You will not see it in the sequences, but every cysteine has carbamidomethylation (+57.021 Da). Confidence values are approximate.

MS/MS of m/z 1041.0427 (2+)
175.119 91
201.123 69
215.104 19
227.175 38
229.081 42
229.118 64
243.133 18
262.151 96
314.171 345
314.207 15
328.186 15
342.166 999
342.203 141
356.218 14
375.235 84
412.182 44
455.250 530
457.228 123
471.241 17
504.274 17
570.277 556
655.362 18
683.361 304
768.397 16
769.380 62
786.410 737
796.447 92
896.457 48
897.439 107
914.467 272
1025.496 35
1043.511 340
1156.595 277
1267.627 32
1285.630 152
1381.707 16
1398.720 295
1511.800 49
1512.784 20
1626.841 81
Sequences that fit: {"(+42.01)-ADILDILELEQPANEISR": 0.99}
Modifications: acetylation on the N-terminus
Molecular formula: C90H149N23O33
Share of listed intensity explained: 99%
Bond coverage: 14 of 17
Stretches of unproven order: A1-D2, P12-N14
Peak labels:
m/z 342.17: b3
m/z 786.41: y7
m/z 570.28: b5
m/z 455.25: b4
m/z 314.17: a3
m/z 1043.51: y9
m/z 683.36: b6
m/z 1398.72: y12
m/z 1156.60: y10
m/z 914.47: y8
m/z 1285.63: y11
m/z 342.20: int. DIL
m/z 457.23: int. DILD
m/z 897.44: y8-17
m/z 262.15: y2
m/z 796.45: b7
m/z 175.12: y1
m/z 375.24: y3
m/z 1626.84: y14
m/z 201.12: int. IS
m/z 229.12: int. DI
m/z 769.38: y7-17
m/z 1511.80: y13
m/z 896.46: y8-18
m/z 412.18: int. PANE
m/z 229.08: b2
m/z 227.18: int. IL
m/z 1025.50: y9-18
m/z 1267.63: y11-18
m/z 243.13: int. LE
m/z 655.36: a6
m/z 471.24: int. DILE
m/z 504.27: y4
m/z 1381.71: y12-17
m/z 768.40: y7-18
m/z 356.22: int. ILE

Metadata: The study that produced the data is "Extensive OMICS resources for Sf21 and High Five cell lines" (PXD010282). Species listed for the study: Spodoptera frugiperda and Trichoplusia ni. Sample conditions: strain: Sf21; material: cells; extract: tryptic peptides, high pH reversed-phase prefractionated; method: MaxQuant Andromeda peak list, HCD FTMS. Proteins were digested with trypsin. The software merged each recognised isotope cluster into one peak at charge 1.